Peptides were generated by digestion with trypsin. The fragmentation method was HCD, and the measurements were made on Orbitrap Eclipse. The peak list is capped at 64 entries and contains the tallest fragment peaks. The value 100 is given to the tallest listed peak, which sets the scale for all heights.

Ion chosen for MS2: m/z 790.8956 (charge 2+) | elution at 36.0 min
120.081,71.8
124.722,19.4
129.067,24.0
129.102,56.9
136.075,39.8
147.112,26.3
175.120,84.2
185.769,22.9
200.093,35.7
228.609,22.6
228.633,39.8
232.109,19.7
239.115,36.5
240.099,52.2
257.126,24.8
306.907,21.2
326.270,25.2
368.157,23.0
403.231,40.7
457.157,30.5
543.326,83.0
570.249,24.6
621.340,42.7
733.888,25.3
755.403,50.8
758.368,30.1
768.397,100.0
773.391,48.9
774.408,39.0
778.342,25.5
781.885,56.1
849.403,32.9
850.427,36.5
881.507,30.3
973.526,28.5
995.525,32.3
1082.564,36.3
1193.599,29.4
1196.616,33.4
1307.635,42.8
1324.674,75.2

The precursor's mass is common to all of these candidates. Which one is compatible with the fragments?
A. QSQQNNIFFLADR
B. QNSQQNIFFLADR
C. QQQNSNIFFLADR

QQQNSNIFFLADR, option C. Tally of matched b and y ions: 4 for A, 4 for B and 8 for C.

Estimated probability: 0.99
Annotation: 120.081 -> immonium F | 175.120 -> y1 | 239.115 -> b2-H2O | 240.099 -> b2-NH3 | 257.126 -> b2 | 368.157 -> b3-NH3 | 621.340 -> y5 | 768.397 -> y6 | 781.885 -> parent-H2O(2+) | 995.525 -> y8 | 1082.564 -> y9 | 1196.616 -> y10 | 1307.635 -> y11-NH3 | 1324.674 -> y11